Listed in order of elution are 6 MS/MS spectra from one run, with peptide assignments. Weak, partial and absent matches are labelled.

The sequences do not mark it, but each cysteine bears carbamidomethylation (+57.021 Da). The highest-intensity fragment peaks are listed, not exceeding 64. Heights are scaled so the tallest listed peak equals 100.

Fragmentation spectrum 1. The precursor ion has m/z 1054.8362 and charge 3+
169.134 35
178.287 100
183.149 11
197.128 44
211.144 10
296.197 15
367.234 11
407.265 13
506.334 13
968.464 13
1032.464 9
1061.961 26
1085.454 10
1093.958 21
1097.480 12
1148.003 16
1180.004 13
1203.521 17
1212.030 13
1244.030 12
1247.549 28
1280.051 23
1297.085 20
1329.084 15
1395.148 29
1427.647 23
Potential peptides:
1. VPLPVVAQTAPEQQEENNADNRDNGGM[Oxidation]PR [probable]
Protein's organism: Escherichia coli
Assignments: b2 at 197.128, a2 at 169.134, y19-CH4SO 2+ at 1061.961, y19 2+ at 1093.958, y24-CH4SO 2+ at 1297.085, y21-CH4SO 2+ at 1148.003, int(PVV) at 296.197, y24 2+ at 1329.084, y21 2+ at 1180.004, b5 at 506.334, y9-CH4SO at 968.464, y22-CH4SO 2+ at 1212.030, b4 at 407.265, y22 2+ at 1244.030, int(PVVA) at 367.234, y19-NH3 2+ at 1085.454, y9 at 1032.464

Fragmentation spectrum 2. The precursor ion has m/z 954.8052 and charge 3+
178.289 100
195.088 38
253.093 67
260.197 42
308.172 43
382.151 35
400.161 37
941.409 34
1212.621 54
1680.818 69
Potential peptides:
1. HDFIANGGELKPQENPNAQAIQDDLK [possible]
Assignments: y15 at 1680.818, b2 at 253.093, y11 at 1212.621, y2 at 260.197, b3 at 400.161, b3-H2O at 382.151, b9 at 941.409

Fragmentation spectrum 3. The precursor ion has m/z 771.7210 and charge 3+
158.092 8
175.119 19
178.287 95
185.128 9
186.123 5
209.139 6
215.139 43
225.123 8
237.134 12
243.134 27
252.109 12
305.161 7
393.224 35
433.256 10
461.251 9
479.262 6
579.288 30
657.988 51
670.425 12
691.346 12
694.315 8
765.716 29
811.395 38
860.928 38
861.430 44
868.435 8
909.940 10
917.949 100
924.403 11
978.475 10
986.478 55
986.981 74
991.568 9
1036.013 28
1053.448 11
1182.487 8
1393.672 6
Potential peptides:
1. ELVHNVALRVEETEDADAFR [confident]
Protein's organism: Escherichia coli
Assignments: y16 2+ at 917.949, y17 2+ isotope at 986.981, y17 2+ at 986.478, y17 3+ at 657.988, y15 2+ isotope at 861.430, a2 at 215.139, y14 2+ at 811.395, y15 2+ at 860.928, y3 at 393.224, y5 at 579.288, parent-H2O 3+ at 765.716, y18 2+ at 1036.013, b2 at 243.134, y1 at 175.119, int(HN) at 252.109, int(VH) at 237.134, y9 at 1053.448, y8 at 924.403, b4-H2O at 461.251, int(AL) at 185.128, y6 at 694.315, b2-H2O at 225.123, y1-NH3 at 158.092, y10 at 1182.487, y2-NH3 at 305.161, b4 at 479.262, int(VH-CO) at 209.139

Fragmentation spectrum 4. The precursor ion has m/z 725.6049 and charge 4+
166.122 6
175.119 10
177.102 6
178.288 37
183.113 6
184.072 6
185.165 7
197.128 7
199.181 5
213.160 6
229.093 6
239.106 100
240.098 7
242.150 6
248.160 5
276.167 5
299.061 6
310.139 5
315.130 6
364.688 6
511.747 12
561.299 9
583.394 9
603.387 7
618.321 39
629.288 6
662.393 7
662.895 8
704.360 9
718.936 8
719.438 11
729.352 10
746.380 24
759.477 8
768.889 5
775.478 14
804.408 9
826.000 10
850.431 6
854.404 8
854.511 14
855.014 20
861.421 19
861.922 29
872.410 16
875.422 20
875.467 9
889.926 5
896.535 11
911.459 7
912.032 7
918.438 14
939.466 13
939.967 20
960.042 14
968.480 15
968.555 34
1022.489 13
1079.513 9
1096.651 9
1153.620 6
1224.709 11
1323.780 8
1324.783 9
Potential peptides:
1. EDRLDKDPPDLIAGADVGFEQGGEVTR [probable]
Protein's organism: Escherichia coli
Assignments: y6 at 618.321, b16 2+ isotope at 861.922, y7 at 746.380, y8 at 875.422, b18 2+ isotope at 939.967, b16 2+ at 861.421, b7 at 872.410, y9 at 1022.489, b18 2+ at 939.466, y9 2+ at 511.747, y7-NH3 at 729.352, y1 at 175.119, b12 2+ at 704.360, y5 at 561.299, y10 at 1079.513, b7-H2O at 854.404, y7-H2O 2+ at 364.688, b5 at 629.288, int(EQG) at 315.130, int(IAG) at 242.150, y2 at 276.167, int(DPP) at 310.139

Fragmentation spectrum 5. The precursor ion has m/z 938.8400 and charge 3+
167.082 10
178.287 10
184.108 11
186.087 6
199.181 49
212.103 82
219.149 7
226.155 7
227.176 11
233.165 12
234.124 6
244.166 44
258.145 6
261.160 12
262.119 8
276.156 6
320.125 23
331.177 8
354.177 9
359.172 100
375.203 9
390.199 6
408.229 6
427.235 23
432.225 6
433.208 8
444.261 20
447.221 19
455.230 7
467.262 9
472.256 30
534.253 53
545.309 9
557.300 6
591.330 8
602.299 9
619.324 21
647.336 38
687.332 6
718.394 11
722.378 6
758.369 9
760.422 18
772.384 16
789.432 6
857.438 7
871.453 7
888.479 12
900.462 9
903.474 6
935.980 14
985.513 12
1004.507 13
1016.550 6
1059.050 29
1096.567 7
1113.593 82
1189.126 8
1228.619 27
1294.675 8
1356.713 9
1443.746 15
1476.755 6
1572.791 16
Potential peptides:
1. LLPNFIFVANIESKDPQQIISGNEK [confident]
Protein's organism: Escherichia coli
Assignments: int(PNF) at 359.172, y10 at 1113.593, int(PN) at 212.103, y5 at 534.253, a2 at 199.181, y6 at 647.336, int(LPNF) at 472.256, y19 2+ at 1059.050, y11 at 1228.619, int(PNFIF) at 619.324, y4 at 447.221, y7 at 760.422, y14 at 1572.791, y13 at 1443.746, y17 2+ at 935.980, int(FI-CO) at 233.165, int(FI) at 261.160, y18 2+ at 985.513, y8 at 888.479, b2 at 227.176, int(PNFIFV) at 718.394, int(PN-CO) at 184.108, int(PQQI) at 467.262, int(NFI) at 375.203, y16 2+ at 900.462, int(PQQ) at 354.177, y12 at 1356.713, y21 2+ at 1189.126, y23 2+ at 1294.675, int(NF) at 262.119, y10-NH3 at 1096.567, y8-NH3 at 871.453, y3 at 390.199, int(FIF) at 408.229, y10 2+ at 557.300, int(AN) at 186.087, y2 at 276.156, y13 2+ at 722.378, int(NF-CO) at 234.124, y2-H2O at 258.145, int(FVAN) at 432.225

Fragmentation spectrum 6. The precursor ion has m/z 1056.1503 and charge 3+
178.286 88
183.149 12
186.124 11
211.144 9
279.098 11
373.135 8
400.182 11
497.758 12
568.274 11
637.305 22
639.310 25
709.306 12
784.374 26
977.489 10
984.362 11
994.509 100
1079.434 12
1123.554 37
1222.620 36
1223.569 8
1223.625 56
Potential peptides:
1. YDTSELCDIYQEDVNVVEPLFSNFGGR [probable]
Protein's organism: Escherichia coli
Assignments: y9 at 994.509, y10 at 1123.554, y11 at 1222.620, y7 at 784.374, y6 at 637.305, y9 2+ at 497.758, int(PL-CO) at 183.149, b6 at 709.306, b9-H2O at 1079.434, b2 at 279.098, b8 at 984.362, y9-NH3 at 977.489, int(PL) at 211.144, int(QED) at 373.135

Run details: organism=Escherichia coli. Anti-FLAG pulldown with TEV elution; sulfo-SDA crosslinking (50-1000 µM) with UV stimulation at 365 nm; LysC/trypsin digestion; Superdex peptide SEC fractionation; nanoLC on 50 cm EASY-Spray C18; Orbitrap Fusion Lumos DDA with HCD; xiSEARCH. Recorded for this sample: run type: fraction series; strain: K12; material: affinity pull-down eluate from cell lysate; genotype: SPA-tagged nusG; treatment: anti-FLAG pull-down, bait NusG; extract: sulfo-SDA crosslinked tryptic peptides, peptide size exclusion fraction; fraction: SEC fraction 07. enzyme=trypsin. Instrument for these spectra: Orbitrap Fusion Lumos.